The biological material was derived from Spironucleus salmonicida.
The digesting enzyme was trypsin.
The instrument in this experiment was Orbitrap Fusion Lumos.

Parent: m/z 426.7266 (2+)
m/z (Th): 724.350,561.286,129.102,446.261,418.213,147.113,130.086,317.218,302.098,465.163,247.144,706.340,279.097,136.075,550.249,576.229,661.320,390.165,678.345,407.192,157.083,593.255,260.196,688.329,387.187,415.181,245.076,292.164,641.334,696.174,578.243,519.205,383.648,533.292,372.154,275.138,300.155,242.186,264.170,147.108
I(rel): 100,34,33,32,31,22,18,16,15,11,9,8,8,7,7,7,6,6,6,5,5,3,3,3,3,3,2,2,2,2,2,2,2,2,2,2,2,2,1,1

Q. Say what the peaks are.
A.
724.350: y6
561.286: y5
129.102: y1-H2O
446.261: y4
418.213: p-NH3(2+)
147.113: y1
130.086: y1-NH3
317.218: y3
302.098: internal-DEG
465.163: internal-YDEG
706.340: b6
279.097: internal-YD
136.075: Imm-Y
576.229: b5-NH3
390.165: b3-NH3
678.345: a6
407.192: b3
593.255: b5
260.196: y2
688.329: b6-H2O
415.181: internal-DEGL
245.076: internal-DE
292.164: b2
519.205: b4-NH3
275.138: b2-NH3
300.155: internal-EGL
242.186: y2-H2O
264.170: a2

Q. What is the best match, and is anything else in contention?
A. {"KYDEGLK": 0.99}

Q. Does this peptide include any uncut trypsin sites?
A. Yes: after K1 (1 in all).

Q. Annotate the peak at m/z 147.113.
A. m/z 147.113 is y1: the last residue (K), charge 1+.

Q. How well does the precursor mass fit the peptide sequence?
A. Calculated m/z: 426.7267; error: -0.3 ppm.

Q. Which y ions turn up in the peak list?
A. y1, y2, y3, y4, y5 and y6.